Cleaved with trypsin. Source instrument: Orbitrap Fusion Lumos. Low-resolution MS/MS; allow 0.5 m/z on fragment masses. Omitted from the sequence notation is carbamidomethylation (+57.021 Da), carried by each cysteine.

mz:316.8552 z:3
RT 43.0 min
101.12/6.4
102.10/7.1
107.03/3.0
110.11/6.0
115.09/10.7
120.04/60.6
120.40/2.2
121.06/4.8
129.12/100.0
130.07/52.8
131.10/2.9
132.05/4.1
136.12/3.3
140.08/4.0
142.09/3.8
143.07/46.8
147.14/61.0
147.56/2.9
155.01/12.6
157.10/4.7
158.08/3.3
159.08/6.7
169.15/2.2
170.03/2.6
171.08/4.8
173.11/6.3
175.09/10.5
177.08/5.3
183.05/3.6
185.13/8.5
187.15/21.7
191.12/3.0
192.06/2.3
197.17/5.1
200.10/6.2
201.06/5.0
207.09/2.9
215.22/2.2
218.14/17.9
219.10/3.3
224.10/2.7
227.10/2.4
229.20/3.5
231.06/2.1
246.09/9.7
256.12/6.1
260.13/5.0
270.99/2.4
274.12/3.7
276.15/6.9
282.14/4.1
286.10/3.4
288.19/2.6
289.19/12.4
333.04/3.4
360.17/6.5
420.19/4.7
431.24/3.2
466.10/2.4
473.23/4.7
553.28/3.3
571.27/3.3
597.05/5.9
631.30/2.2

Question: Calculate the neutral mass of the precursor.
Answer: 947.544 Da, obtained as 3 × (m/z − 1.00728).

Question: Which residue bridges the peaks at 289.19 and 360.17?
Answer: gap=70.98; residue=alanine (A); residue mass=71.04

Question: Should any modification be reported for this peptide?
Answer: No, none.

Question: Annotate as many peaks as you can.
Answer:
  120.04 imm. F
  129.12 y1-H2O
  147.14 y1
  218.14 y2
  289.19 y3
  360.17 y4
  473.23 y5

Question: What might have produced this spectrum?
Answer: {"EAFKLAAAK": "99%"}

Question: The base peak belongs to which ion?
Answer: That's y1-H2O at m/z 129.12, in other words the last residue (K), charge 1+ after loss of water.

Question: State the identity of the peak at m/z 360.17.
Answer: That's y4 at m/z 360.17, in other words the last 4 residues (AAAK), charge 1+.